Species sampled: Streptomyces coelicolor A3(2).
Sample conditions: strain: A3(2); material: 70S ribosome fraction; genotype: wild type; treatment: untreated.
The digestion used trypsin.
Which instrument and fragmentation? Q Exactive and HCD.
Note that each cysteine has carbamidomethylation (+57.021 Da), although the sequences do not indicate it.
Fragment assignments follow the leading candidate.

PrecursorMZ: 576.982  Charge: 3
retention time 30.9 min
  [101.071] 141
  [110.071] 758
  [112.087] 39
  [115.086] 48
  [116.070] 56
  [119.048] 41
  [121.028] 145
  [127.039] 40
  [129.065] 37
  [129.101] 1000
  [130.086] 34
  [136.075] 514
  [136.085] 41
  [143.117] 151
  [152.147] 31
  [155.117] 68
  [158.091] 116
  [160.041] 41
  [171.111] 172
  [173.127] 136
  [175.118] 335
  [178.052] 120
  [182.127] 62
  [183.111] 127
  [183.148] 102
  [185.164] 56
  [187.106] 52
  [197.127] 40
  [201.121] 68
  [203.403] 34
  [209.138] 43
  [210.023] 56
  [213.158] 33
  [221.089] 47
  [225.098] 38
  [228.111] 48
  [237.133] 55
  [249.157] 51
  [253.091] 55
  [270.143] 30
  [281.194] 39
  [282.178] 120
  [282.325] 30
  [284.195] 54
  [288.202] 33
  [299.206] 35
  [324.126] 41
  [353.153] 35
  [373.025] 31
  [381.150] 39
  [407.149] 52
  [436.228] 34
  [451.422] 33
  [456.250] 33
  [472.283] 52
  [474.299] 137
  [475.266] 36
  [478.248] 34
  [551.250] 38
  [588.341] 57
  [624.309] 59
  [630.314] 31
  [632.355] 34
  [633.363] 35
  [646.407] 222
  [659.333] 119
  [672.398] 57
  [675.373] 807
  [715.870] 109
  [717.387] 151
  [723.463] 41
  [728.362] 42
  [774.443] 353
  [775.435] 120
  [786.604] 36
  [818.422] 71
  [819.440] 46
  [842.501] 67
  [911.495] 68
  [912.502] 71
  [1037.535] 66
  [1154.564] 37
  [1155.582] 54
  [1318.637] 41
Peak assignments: 101.07 [imm(Q)], 110.07 [imm(H)], 112.09 [imm(R-NH3)], 129.07 [internal GA], 136.08 [imm(Y)], 143.12 [internal AV-CO], 158.09 [y1-NH3], 171.11 [internal AV], 173.13 [internal SL-CO], 175.12 [y1], 182.13 [b2-H2O], 183.11 [b2-NH3], 185.16 [internal VL-CO], 187.11 [internal VS], 201.12 [internal SL], 209.14 [internal HV-CO], 213.16 [internal VL], 221.09 [internal YG], 225.10 [internal DH-CO], 237.13 [internal HV], 253.09 [internal DH], 281.19 [b3-H2O], 282.18 [b3-NH3], 284.20 [internal AVL], 299.21 [b3], 324.13 [internal ADH], 381.15 [internal GADH], 456.25 [y8++], 475.27 [y4], 478.25 [b9++], 588.34 [y5], 659.33 [y12++], 675.37 [y6], 715.87 [y13++], 774.44 [y7], 818.42 [b8], 911.50 [y8], 912.50 [y8 isotope], 1037.54 [b10-NH3], 1154.56 [y11]
Rank 1: KAVLYGADHVSLQTAR
Posterior probability: 99%
Monoisotopic mass: 1727.9319 Da
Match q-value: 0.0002
Protein match: Oligopeptide-binding lipoprotein (SCO5477, O86572)
Residues: 356-371
Observed mass: 1727.924 Da